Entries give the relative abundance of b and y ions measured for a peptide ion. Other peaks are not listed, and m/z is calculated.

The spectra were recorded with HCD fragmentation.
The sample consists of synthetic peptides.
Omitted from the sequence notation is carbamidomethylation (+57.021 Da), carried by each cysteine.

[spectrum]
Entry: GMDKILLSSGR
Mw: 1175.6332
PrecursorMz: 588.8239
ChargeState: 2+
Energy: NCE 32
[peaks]
175.119 0.05 y1
189.069 0.06 b2
304.096 0.05 b3
319.172 0.06 y3
406.204 0.26 y4
432.191 0.10 b4
437.279 0.12 y8(2+)
494.793 0.06 y9(2+)
519.289 0.34 y5
545.275 0.28 b5
560.313 0.01 y10(2+)
632.373 1.00 y6
658.359 0.08 b6
745.457 0.61 y7
771.443 0.04 b7
873.552 0.07 y8
988.579 0.12 y9

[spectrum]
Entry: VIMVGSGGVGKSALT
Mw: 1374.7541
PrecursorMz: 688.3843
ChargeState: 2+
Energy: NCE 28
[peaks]
120.066 0.19 y1
213.160 1.00 b2
233.150 0.19 y2
344.200 0.81 b3
443.269 0.19 b4
500.290 0.05 b5
516.788 0.04 y12(2+)
519.314 0.07 y5
536.795 0.09 b12(2+)
572.313 0.12 b13(2+)
576.335 0.25 y6
582.308 0.12 y13(2+)
628.855 0.18 b14(2+)
644.344 0.07 b7
675.404 0.05 y7
701.365 0.16 b8
732.425 0.11 y8
789.446 0.23 y9
800.433 0.11 b9
876.479 0.19 y10
933.500 0.86 y11
1032.568 0.39 y12
1072.582 0.05 b12
1143.619 0.32 b13
1163.609 0.33 y13
1256.703 0.04 b14

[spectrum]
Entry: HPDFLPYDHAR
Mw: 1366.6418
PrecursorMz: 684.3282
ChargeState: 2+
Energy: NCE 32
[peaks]
175.119 0.16 y1
235.119 0.75 b2
246.156 0.04 y2
350.146 0.03 b3
379.683 0.06 y6(2+)
383.215 0.74 y3
436.225 0.01 y7(2+)
497.214 0.06 b4
498.242 0.04 y4
610.298 0.07 b5
615.799 0.18 y10(2+)
661.305 0.05 y5
758.358 1.00 y6
871.442 0.17 y7
985.441 0.04 b8
1018.510 0.52 y8
1133.537 0.42 y9
1230.590 0.50 y10

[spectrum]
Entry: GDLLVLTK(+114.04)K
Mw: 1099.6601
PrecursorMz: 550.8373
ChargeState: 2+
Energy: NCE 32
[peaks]
147.113 0.03 y1
173.056 0.03 b2
286.140 0.72 b3
389.251 0.18 y2
399.224 0.23 b4
490.298 0.39 y3
498.292 0.09 b5
603.382 0.80 y4
611.376 0.01 b6
702.451 1.00 y5
815.535 0.32 y6
928.619 0.02 y7

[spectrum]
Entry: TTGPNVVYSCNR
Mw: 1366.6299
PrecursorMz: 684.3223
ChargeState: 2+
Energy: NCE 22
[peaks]
203.103 0.11 b2
260.124 0.01 b3
289.162 0.02 y2
449.193 0.07 y3
471.220 0.04 b5
536.225 0.28 y4
554.764 0.38 y9(2+)
570.288 0.26 b6
583.275 1.00 y10(2+)
633.798 0.11 y11(2+)
669.357 0.18 b7
699.288 0.72 y5
798.356 0.92 y6
832.420 0.06 b8
897.425 0.11 y7
919.452 0.01 b9
1011.468 0.03 y8
1108.520 0.06 y9
1165.542 0.17 y10